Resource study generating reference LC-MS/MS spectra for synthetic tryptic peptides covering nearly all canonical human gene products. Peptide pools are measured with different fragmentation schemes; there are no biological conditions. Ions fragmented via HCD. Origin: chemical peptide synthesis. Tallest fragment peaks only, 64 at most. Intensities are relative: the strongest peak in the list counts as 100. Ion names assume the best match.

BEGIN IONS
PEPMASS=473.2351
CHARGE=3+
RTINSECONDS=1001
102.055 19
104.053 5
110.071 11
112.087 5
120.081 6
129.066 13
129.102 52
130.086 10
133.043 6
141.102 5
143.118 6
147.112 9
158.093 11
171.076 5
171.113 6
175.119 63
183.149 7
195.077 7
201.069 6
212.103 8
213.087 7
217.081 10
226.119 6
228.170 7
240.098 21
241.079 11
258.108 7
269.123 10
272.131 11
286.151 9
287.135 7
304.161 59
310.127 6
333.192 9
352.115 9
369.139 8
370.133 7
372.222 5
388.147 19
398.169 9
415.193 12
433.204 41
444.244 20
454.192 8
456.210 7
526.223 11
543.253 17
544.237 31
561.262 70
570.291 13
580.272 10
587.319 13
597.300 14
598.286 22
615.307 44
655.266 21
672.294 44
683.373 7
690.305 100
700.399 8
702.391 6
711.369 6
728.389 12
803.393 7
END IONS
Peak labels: {"175.119": "y1", "304.161": "y2", "433.204": "y3", "561.262": "y4", "690.305": "y5", "803.393": "y6", "228.170": "b2", "444.244": "b4", "615.307": "b6", "728.389": "b7", "158.093": "y1-NH3", "286.151": "y2-H2O", "287.135": "y2-NH3", "415.193": "y3-H2O", "543.253": "y4-H2O", "544.237": "y4-NH3", "272.131": "y4-H2O 2+", "672.294": "y5-H2O", "597.300": "b6-H2O", "598.286": "b6-NH3", "711.369": "b7-NH3", "700.399": "a7", "143.118": "int. GL-CO", "171.113": "int. GL", "217.081": "int. SE", "240.098": "int. EQ-H2O", "258.108": "int. EQ", "388.147": "int. SENG", "102.055": "Imm-E", "112.087": "Imm-R-NH3"}
Proposed peptide: KVSENGLEQEER 99%
Modifications: none | Elemental formula: C57H96N18O24 | Calculated mass: 1416.6845 Da | Mass error: -0.7 ppm | Measured neutral mass: 1416.683 Da | Residues the ladder does not order: K1-V2, S3-E4, N5-G6